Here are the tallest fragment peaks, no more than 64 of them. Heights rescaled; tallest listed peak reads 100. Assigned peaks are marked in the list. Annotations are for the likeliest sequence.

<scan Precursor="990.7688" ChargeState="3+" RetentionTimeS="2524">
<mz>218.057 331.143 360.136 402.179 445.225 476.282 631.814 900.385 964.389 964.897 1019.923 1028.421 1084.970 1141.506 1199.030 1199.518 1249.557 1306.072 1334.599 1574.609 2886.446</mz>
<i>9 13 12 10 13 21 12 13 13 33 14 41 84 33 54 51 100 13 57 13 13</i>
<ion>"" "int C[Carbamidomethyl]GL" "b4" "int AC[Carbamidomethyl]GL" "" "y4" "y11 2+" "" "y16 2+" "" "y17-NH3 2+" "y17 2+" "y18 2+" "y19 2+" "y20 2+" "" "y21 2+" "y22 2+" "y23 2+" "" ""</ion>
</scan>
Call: AAC[Carbamidomethyl]GLTDILQEC[Carbamidomethyl]SC[Carbamidomethyl]ETGNNREDLSTR
ID confidence: strong
Next best: none
Modifications: carbamidomethylation on C3, carbamidomethylation on C12 and carbamidomethylation on C14
Chemical formula: C115H192N38O48S3
Matched intensity: 77%
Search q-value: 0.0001
Protein match: Putative endoplasmic reticulum oxidoreductin (TGGT1_300380, S7UGN7)

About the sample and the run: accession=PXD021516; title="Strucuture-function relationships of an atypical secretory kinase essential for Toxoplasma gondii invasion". organism=Toxoplasma gondii GT1. RON4 immunoprecipitate run into SDS-PAGE gel, in-gel trypsin digestion, nanoLC (Easy nLC 1000, C18) on Q Exactive Plus Orbitrap. The proteins were cleaved with trypsin. The mass spectrometer used for acquisition was Q Exactive Plus.